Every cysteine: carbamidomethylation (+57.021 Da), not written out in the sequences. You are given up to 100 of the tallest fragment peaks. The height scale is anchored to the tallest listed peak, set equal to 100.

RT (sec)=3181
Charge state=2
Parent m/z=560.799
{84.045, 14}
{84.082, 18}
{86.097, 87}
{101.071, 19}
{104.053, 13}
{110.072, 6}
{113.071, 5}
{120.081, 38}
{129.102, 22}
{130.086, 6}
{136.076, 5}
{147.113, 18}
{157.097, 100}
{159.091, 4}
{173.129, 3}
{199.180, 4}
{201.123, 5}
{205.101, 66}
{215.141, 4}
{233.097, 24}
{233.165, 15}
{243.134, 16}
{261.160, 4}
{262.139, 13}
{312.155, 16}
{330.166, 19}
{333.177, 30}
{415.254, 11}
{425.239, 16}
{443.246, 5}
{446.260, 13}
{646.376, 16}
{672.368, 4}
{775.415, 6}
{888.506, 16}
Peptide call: TMLESLIADK, probability 99%
Modifications: none | Molecular formula: C48H85N11O17S | Calculated mass: 1119.5846 Da | Intensity explained: 65% | Bond coverage: 7 of 9 | Residues the ladder does not order: T1-M2, S5-L6
Peak labels:
- 84.045: E-H2O immonium
- 84.082: K-NH3 immonium
- 86.097: L/I immonium
- 104.053: M immonium
- 129.102: y1-H2O
- 130.086: y1-NH3
- 147.113: y1
- 173.129: int SL-CO
- 201.123: int SL
- 205.101: a2
- 215.141: int LE-CO
- 233.097: b2
- 243.134: int LE
- 262.139: y2
- 312.155: int LES-H2O
- 330.166: int LES
- 333.177: y3
- 443.246: int LESL
- 446.260: y4
- 646.376: y6
- 775.415: y7
- 888.506: y8

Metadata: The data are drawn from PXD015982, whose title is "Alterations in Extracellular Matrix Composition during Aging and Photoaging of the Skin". The biological material was derived from Homo sapiens. Sample conditions: material: skin, forearm (sun-exposed); extract: cellular fraction (NaCl/CHAPS). The digestion used trypsin. Acquisition was done on LTQ Orbitrap Velos.